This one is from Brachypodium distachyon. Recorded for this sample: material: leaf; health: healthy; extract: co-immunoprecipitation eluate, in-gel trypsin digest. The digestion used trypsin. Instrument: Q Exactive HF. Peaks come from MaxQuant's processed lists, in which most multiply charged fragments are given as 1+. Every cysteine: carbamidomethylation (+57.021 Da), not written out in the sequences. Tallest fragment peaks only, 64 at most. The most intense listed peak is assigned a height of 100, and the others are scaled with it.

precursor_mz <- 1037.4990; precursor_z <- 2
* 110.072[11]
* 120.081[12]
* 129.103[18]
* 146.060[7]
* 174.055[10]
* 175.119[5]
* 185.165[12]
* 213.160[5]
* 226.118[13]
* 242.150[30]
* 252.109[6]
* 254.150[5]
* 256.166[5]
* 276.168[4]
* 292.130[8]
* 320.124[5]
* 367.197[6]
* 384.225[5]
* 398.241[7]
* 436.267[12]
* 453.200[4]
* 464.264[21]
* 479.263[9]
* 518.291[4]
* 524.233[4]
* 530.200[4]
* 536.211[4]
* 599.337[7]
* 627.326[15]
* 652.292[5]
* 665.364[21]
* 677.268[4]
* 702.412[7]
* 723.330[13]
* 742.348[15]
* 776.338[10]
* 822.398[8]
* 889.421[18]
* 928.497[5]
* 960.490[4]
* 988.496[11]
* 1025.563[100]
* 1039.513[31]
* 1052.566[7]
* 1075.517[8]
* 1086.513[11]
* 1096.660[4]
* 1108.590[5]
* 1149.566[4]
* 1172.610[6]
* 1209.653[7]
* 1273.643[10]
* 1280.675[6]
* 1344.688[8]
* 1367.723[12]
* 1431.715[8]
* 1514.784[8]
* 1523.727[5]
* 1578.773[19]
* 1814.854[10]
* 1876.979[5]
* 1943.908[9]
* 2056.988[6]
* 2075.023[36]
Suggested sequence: LVGGHYDFVSGKFDTW(+3.99)EL
Probability: 30%
Also possible: other, 70%
Peak labels: y9 at 1086.51; b2 at 213.16; b5 at 464.26; b6 at 627.33; b7 at 742.35; b8 at 889.42; b9 at 988.50; b10 at 1075.52; y17-NH3 at 1943.91; a2 at 185.17; a5 at 436.27; a9 at 960.49; internal-GGH at 252.11; imm(H) at 110.07; imm(F) at 120.08